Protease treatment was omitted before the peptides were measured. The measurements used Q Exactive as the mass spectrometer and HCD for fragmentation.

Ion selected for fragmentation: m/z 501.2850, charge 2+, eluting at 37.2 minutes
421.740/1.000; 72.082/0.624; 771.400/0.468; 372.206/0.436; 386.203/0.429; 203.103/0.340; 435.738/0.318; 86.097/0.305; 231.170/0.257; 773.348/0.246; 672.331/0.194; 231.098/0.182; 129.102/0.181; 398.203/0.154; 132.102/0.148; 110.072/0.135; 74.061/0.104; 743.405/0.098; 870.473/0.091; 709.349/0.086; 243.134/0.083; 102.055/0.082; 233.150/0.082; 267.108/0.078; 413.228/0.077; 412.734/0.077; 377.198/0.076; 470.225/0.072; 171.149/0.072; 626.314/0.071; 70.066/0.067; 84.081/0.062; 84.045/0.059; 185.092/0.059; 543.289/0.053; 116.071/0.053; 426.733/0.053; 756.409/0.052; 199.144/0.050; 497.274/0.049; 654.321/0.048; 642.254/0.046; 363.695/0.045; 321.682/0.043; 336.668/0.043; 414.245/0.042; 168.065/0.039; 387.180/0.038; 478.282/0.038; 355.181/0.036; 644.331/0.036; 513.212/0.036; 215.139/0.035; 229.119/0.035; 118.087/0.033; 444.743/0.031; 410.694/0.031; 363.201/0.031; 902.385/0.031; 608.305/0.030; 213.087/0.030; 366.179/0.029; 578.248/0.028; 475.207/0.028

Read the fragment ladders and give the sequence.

Neutral precursor mass: 1000.555 Da, from m/z 501.2850 at charge 2+.

b ladder from the N-terminus, baseline proton = 1.007:
b(n) 414.245: +413.238 = unidentified residues
b(n) 543.289: +129.044 = E
b(n) 672.331: +129.042 = E
b(n) 771.400: +99.069 = V
b(n) 870.473: +99.073 = V
Spacing between the final b ion and MH+ minus water: 113.08 = L/I

What the steps support is <gap 413.238>EEVVL; they leave the rest open. I and L are not distinguished.

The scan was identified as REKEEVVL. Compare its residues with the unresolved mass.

Gap 413.238 -> REK (413.239)
Its calculated mass is 1000.555 Da, and the precursor gives 1000.555.

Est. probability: 0.95
Marked peaks:
y1: 132.10
y2: 231.17
b3: 414.25
b4: 543.29
b5: 672.33
b5++: 336.67
b6: 771.40
b6++: 386.20
b7: 870.47
b7++: 435.74
b5-H2O: 654.32
b6-H2O++: 377.20
b7-H2O++: 426.73
a6: 743.41
imm. V: 72.08
imm. E-H2O: 84.05
imm. K-NH3: 84.08
imm. L/I: 86.10
imm. E: 102.06
Probably co-isolated: TEM(ox)EVHEL [z=2] - b2 231.10, y3 398.20, y4 497.27, y5 626.31, y6 773.35